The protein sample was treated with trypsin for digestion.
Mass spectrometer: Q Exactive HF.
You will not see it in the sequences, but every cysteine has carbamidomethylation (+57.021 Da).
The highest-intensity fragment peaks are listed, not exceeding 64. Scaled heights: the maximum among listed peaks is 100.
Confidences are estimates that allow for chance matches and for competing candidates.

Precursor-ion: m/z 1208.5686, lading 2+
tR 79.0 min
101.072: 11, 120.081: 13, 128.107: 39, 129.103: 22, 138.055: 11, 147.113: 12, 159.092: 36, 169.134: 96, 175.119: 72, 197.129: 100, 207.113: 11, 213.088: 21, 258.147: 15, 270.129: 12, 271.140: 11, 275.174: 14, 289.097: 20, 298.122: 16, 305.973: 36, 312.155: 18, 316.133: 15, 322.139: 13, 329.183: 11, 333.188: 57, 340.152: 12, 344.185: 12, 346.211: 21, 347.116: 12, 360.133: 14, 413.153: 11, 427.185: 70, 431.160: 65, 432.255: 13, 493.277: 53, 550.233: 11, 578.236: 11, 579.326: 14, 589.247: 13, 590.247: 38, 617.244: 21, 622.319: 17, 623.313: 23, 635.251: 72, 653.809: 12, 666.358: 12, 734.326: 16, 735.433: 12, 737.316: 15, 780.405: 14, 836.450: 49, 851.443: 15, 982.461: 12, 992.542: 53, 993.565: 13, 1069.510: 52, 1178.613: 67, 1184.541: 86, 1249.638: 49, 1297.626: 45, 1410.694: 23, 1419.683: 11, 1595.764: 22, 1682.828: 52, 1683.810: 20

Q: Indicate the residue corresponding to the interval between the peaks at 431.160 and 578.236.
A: Delta = 147.076; match: phenylalanine (F) (residue mass 147.068).

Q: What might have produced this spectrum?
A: (ac)-LCDFGVSGQLIDSMANSFVGTR (strong, 90%)

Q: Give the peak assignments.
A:
101.072,imm Q
120.081,imm F
128.107,a1
175.119,y1
258.147,VGT internal
298.122,b2-H2O
316.133,b2
333.188,y3
413.153,b3-H2O
431.160,b3
432.255,y4
550.233,a4
578.236,b4
579.326,y5
617.244,b5-H2O
635.251,b5
666.358,y6
734.326,b6
780.405,y7
851.443,y8
982.461,y9
1069.510,y10
1184.541,y11
1297.626,y12
1410.694,y13
1595.764,y15
1682.828,y16

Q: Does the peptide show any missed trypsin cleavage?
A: Zero missed sites.

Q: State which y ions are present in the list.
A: y1, y3, y4, y5, y6, y7, y8, y9, y10, y11, y12, y13, y15 and y16.